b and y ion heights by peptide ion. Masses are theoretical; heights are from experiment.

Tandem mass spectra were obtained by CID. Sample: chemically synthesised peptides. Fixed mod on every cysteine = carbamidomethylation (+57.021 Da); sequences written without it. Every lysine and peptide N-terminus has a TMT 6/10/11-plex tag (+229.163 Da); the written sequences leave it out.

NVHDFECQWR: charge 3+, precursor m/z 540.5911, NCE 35
175.119	40	y1
290.674	280	b3++
325.147	20	y4++
344.213	160	b1
348.187	999	b4++
361.198	90	y2
389.669	10	y5++
421.722	240	b5++
443.282	539	b2
463.203	60	y6++
486.243	280	b6++
489.257	100	y3
520.716	40	y7++
566.258	80	b7++
580.340	190	b3
589.246	60	y8++
630.287	150	b8++
638.780	50	y9++
649.287	430	y4
695.367	130	b4
723.327	90	b9++
778.330	380	y5
842.436	10	b5
925.398	300	y6
971.478	20	b6
1040.425	250	y7

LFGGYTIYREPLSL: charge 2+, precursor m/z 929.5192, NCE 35
343.254	350	b1
429.271	70	y4
490.323	320	b2
546.308	10	y9++
547.344	180	b3
558.313	10	y5
604.366	200	b4
650.866	360	b9++
656.351	50	y11++
714.414	180	y6
715.388	889	b10++
763.914	190	b11++
767.429	300	b5
820.456	519	b12++
863.972	430	b13++
868.477	430	b6
877.478	380	y7
981.561	519	b7
990.562	200	y8
1091.609	350	y9
1144.624	280	b8
1254.673	150	y10
1300.725	100	b9
1311.694	240	y11
1368.716	689	y12
1429.768	140	b10
1515.784	999	y13
1639.905	20	b12

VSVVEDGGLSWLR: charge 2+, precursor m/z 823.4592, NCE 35
329.239	120	b1
416.271	130	b2
474.282	20	y3
515.339	130	b3
516.759	20	y9++
561.314	40	y4
614.407	130	b4
615.828	30	y11++
674.398	10	y5
731.420	30	y6
743.450	160	b5
788.441	999	y7
858.477	709	b6
903.468	150	y8
915.498	30	b7
972.520	50	b8
1032.511	120	y9
1085.604	60	b9
1131.579	190	y10
1172.636	60	b10
1230.648	70	y11
1317.680	310	y12
1358.715	20	b11
1471.799	50	b12

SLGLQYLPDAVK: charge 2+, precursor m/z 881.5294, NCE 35
317.202	80	b1
376.276	290	y1
430.286	90	b2
475.344	70	y2
487.308	200	b3
546.381	779	y3
600.392	220	b4
661.408	50	y4
728.450	490	b5
758.461	999	y5
871.545	150	y6
891.514	450	b6
1004.598	799	b7
1034.608	250	y7
1101.651	10	b8
1162.667	90	y8
1216.677	440	b9
1275.751	40	y9
1287.715	60	b10
1332.772	100	y10
1386.783	100	b11
1445.857	40	y11

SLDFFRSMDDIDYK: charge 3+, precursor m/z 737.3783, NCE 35
317.202	30	b1
376.276	90	y1
430.286	30	b2
498.279	70	b6++
539.339	719	y2
541.795	40	b7++
545.313	450	b3
607.315	40	b8++
654.366	120	y3
664.829	569	b9++
686.342	60	y9++
692.382	60	b4
722.342	759	b10++
767.450	390	y4
778.884	40	b11++
833.411	609	y11++
836.398	999	b12++
839.450	60	b5
882.477	360	y5
890.924	40	y12++
917.930	40	b13++
947.466	30	y13++
997.504	50	y6
1128.544	50	y7
1215.576	40	y8
1328.651	10	b9
1443.678	10	b10

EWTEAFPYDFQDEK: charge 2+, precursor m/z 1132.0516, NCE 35
359.213	50	b1
376.276	70	y1
505.318	270	y2
545.292	100	b2
620.345	50	y3
646.340	90	b3
748.404	50	y4
775.382	380	b4
846.419	619	b5
895.472	519	y5
993.488	859	b6
1010.499	100	y6
1090.541	20	b7
1173.562	30	y7
1253.604	60	b8
1270.615	999	y8
1368.631	320	b9
1417.684	260	y9
1488.721	200	y10
1515.699	20	b10
1617.763	60	y11
1643.758	40	b11
1718.811	80	y12
1758.785	150	b12
1887.828	50	b13
1904.890	40	y13

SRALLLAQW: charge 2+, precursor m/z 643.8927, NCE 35
205.097	10	y1
317.202	10	b1
329.216	10	b4++
333.156	20	y2
385.758	40	b5++
442.300	110	b6++
473.303	20	b2
477.819	170	b7++
541.848	999	b8++
544.340	10	b3
657.424	30	b4
770.509	70	b5
883.593	140	b6
954.630	220	b7
1082.688	100	b8

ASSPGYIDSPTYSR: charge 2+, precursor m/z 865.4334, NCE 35
301.207	40	b1
388.239	50	b2
475.271	130	b3
526.262	10	y4
623.315	60	y5
629.346	30	b5
710.347	999	y6
792.409	80	b6
825.374	50	y7
905.493	70	b7
938.458	40	y8
1020.520	869	b8
1101.521	20	y9
1107.552	100	b9
1158.543	30	y10
1255.595	190	y11
1305.652	10	b11
1342.627	40	y12
1429.659	80	y13
1555.748	30	b13

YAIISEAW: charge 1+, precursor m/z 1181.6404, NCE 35
393.234	90	b1
464.271	210	b2
577.355	390	b3
690.439	410	b4
777.471	210	b5
906.513	669	b6
977.551	999	b7

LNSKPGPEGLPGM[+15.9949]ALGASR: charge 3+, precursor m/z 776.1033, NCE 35
451.297	375	b4++
528.334	125	b6++
641.382	500	b8++
669.893	250	b9++
713.361	250	y15++
726.435	999	b10++
875.440	375	y9
876.990	125	b13++
901.587	125	b4
992.528	125	y18++
1045.546	125	y11

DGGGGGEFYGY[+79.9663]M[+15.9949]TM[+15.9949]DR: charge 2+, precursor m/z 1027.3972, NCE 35
290.146	10	y2
345.197	999	b1
402.219	110	b2
437.181	20	y3
459.240	120	b3
516.262	180	b4
538.229	40	y4
573.283	100	b5
630.304	140	b6
648.227	20	y9++
685.264	50	y5
741.259	30	y11++
759.347	679	b7
798.281	30	y13++
826.792	30	y14++
855.302	40	y15++
906.415	450	b8
928.294	110	y6
985.315	340	y7
1069.479	699	b9
1126.500	140	b10
1148.379	220	y8
1295.447	370	y9
1369.530	200	b11
1424.490	50	y10
1481.511	80	y11
1516.565	120	b12
1538.533	130	y12
1595.554	90	y13
1617.613	10	b13
1652.576	50	y14
1709.597	799	y15
1764.648	20	b14
1879.675	330	b15

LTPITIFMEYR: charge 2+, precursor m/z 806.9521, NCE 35
338.182	390	y2
343.254	340	b1
444.302	410	b2
467.225	20	y3
536.778	50	y8++
541.355	10	b3
585.305	10	y9++
598.265	30	y4
635.829	10	y10++
654.439	100	b4
745.334	110	y5
755.486	160	b5
858.418	50	y6
868.570	200	b6
959.466	100	y7
1015.639	160	b7
1072.550	40	y8
1146.679	100	b8
1169.602	999	y9
1270.650	519	y10
1275.722	460	b9
1438.785	80	b10